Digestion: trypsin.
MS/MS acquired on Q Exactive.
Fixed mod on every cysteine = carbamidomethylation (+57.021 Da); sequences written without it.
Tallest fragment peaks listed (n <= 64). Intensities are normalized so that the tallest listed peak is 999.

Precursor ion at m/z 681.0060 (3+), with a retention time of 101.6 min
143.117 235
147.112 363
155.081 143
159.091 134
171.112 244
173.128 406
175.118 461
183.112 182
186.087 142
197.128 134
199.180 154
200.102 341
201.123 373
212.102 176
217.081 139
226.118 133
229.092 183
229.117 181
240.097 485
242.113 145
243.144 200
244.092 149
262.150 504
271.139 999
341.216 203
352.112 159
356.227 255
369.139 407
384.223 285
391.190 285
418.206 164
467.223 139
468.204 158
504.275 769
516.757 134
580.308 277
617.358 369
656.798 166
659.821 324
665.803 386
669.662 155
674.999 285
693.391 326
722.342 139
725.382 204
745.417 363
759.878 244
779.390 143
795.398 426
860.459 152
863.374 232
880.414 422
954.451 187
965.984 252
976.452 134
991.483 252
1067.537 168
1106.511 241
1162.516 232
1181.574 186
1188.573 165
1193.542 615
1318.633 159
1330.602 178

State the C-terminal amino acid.
R, arginine.

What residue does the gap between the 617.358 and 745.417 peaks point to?
The match is glutamine (Q): gap 128.059, residue mass 128.059.

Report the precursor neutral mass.
Using (m/z − 1.00728) × 3, the mass is 2039.996 Da.

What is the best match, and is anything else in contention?
QQEVLIHSDMDQILESR (99%)

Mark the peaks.
y1 at 175.118; y2 at 262.150; y3 at 391.190; y4 at 504.275; y5 at 617.358; y6 at 745.417; y8 at 991.483; y9 at 1106.511; y10 at 1193.542; y11 at 1330.602; y11(2+) at 665.803; y12(2+) at 722.342; y11-H2O(2+) at 656.798; b2-NH3 at 240.097; b3-NH3 at 369.139; b4-H2O at 467.223; b4-NH3 at 468.204; b5-H2O at 580.308; b6-H2O at 693.391; b9-H2O(2+) at 516.757; prec-H2O(3+) at 674.999; internal EV-CO at 201.123; internal ES at 217.081; internal EV at 229.117; internal DQ at 244.092

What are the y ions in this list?
y1, y2, y3, y4, y5, y6, y8, y9, y10, y11 and y12.

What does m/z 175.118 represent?
Identity of m/z 175.118: y1 - the last residue (R), charge 1+.

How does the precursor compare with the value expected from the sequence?
m/z calculated: 681.0055. Resulting error: +0.8 ppm.